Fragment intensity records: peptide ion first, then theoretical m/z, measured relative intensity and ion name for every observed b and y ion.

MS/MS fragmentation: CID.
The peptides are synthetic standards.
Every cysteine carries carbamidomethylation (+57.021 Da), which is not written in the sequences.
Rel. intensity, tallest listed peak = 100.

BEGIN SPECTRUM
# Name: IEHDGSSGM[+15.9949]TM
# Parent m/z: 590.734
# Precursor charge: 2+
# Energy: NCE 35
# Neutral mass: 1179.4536
Ion m/z	relative abundance	annotation
243.134	5	b2
251.106	42	y2
320.140	2	b6(2+)
380.193	18	b3
392.167	6	b8(2+)
398.141	15	y3
455.163	11	y4
465.685	17	b9(2+)
469.671	2	y9(2+)
495.220	22	b4
516.209	100	b10(2+)
534.192	43	y10(2+)
542.195	15	y5
552.241	23	b5
629.227	5	y6
639.273	10	b6
686.248	41	y7
726.305	13	b7
783.327	39	b8
801.275	81	y8
930.362	86	b9
938.334	8	y9
1031.410	19	b10
1067.377	12	y10
END SPECTRUM

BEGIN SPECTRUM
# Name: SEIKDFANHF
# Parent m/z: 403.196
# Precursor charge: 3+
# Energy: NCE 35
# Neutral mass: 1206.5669
Ion m/z	relative abundance	annotation
166.086	14	y1
209.098	1	y3(2+)
217.082	22	b2
229.634	1	b4(2+)
244.616	2	y4(2+)
287.148	1	b5(2+)
303.145	1	y2
318.150	4	y5(2+)
330.166	3	b3
360.682	3	b6(2+)
375.664	4	y6(2+)
396.200	2	b7(2+)
417.188	7	y3
439.711	10	y7(2+)
453.222	1	b8(2+)
458.261	1	b4
488.225	13	y4
496.253	100	y8(2+)
521.751	24	b9(2+)
560.775	6	y9(2+)
573.288	1	b5
635.294	3	y5
720.356	1	b6
750.321	3	y6
878.416	1	y7
905.436	1	b8
END SPECTRUM

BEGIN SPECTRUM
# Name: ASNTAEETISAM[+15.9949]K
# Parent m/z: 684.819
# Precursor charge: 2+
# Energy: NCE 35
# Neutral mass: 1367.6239
Ion m/z	relative abundance	annotation
273.119	1	b3
294.148	9	y2
333.678	1	y6(2+)
365.185	18	y3
374.167	12	b4
398.199	1	y7(2+)
445.204	18	b5
452.217	100	y4
462.721	1	y8(2+)
498.239	3	y9(2+)
548.763	1	y10(2+)
565.301	19	y5
574.247	10	b6
605.785	18	y11(2+)
649.301	12	y12(2+)
666.349	63	y6
703.289	7	b7
795.392	37	y7
804.337	8	b8
917.421	23	b9
924.434	91	y8
995.471	42	y9
1004.453	11	b10
1075.490	2	b11
1096.519	12	y10
1210.562	2	y11
1222.526	9	b12
1297.594	1	y12
END SPECTRUM

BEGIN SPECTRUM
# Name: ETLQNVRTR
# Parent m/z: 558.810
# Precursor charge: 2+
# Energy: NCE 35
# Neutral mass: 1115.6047
Ion m/z	relative abundance	annotation
175.119	15	y1
231.098	4	b2
266.172	1	y4(2+)
276.167	8	y2
323.193	4	y5(2+)
344.182	2	b3
387.222	8	y6(2+)
432.268	5	y3
443.764	13	y7(2+)
472.240	15	b4
494.288	100	y8(2+)
531.336	16	y4
586.283	5	b5
645.379	7	y5
685.352	3	b6
773.438	5	y6
841.453	8	b7
886.522	2	y7
942.500	12	b8
987.569	1	y8
END SPECTRUM

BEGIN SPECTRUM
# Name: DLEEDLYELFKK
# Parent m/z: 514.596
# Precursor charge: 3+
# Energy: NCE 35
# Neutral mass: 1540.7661
Ion m/z	relative abundance	annotation
138.108	1	y2(2+)
147.113	1	y1
229.118	6	b2
268.184	1	y4(2+)
275.208	1	y2
332.705	1	y5(2+)
358.161	1	b3
414.237	1	y6(2+)
422.276	1	y3
470.779	1	y7(2+)
487.203	1	b4
528.292	2	y8(2+)
535.360	1	y4
592.814	11	y9(2+)
602.230	1	b5
657.335	100	y10(2+)
664.403	1	y5
698.338	1	b11(2+)
713.877	1	y11(2+)
715.314	1	b6
827.466	1	y6
878.378	1	b7
940.550	1	y7
1007.420	1	b8
1055.577	1	y8
1267.573	1	b10
END SPECTRUM

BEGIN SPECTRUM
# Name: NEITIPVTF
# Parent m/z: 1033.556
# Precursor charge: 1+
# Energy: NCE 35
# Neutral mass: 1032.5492
Ion m/z	relative abundance	annotation
357.177	6	b3
366.202	1	y3
458.225	6	b4
463.255	100	y4
571.309	16	b5
576.339	5	y5
668.361	1	b6
677.387	4	y6
767.430	6	b7
790.471	3	y7
868.477	20	b8
919.513	1	y8
END SPECTRUM

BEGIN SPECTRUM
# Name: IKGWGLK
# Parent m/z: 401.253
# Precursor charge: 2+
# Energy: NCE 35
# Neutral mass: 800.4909
Ion m/z	relative abundance	annotation
147.113	2	y1
242.186	9	b2
243.147	1	b4(2+)
260.197	1	y2
299.208	1	b3
317.218	2	y3
328.200	1	b6(2+)
344.711	25	y6(2+)
485.287	1	b4
503.298	2	y4
542.309	2	b5
560.319	100	y5
655.393	5	b6
688.414	16	y6
END SPECTRUM

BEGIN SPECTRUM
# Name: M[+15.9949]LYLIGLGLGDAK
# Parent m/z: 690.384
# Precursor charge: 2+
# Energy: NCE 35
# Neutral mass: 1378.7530
Ion m/z	relative abundance	annotation
218.150	2	y2
261.127	13	b2
333.177	4	y3
337.198	1	y7(2+)
390.198	9	y4
422.250	1	y9(2+)
424.190	33	b3
478.792	1	y10(2+)
503.282	7	y5
537.274	26	b4
560.304	33	y6
560.324	33	y11(2+)
616.866	1	y12(2+)
650.358	45	b5
673.388	12	y7
707.380	7	b6
730.409	100	y8
820.464	20	b7
843.493	48	y9
877.485	6	b8
956.578	43	y10
990.569	8	b9
1047.591	6	b10
1119.641	35	y11
1162.618	6	b11
1232.725	1	y12
1233.655	2	b12
END SPECTRUM

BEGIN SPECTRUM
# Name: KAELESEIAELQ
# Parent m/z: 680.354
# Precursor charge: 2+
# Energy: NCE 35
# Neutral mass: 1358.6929
Ion m/z	relative abundance	annotation
200.139	1	b2
260.160	3	y2
329.182	2	b3
389.203	2	y3
394.195	1	b7(2+)
442.266	5	b4
460.240	2	y4
486.256	2	b9(2+)
550.777	28	b10(2+)
571.309	15	b5
573.324	3	y5
607.319	100	b11(2+)
658.341	23	b6
702.367	1	y6
787.383	6	b7
789.399	3	y7
900.467	14	b8
918.441	1	y8
971.504	12	b9
1031.526	1	y9
1100.547	35	b10
1160.568	1	y10
1213.631	19	b11
1231.605	1	y11
END SPECTRUM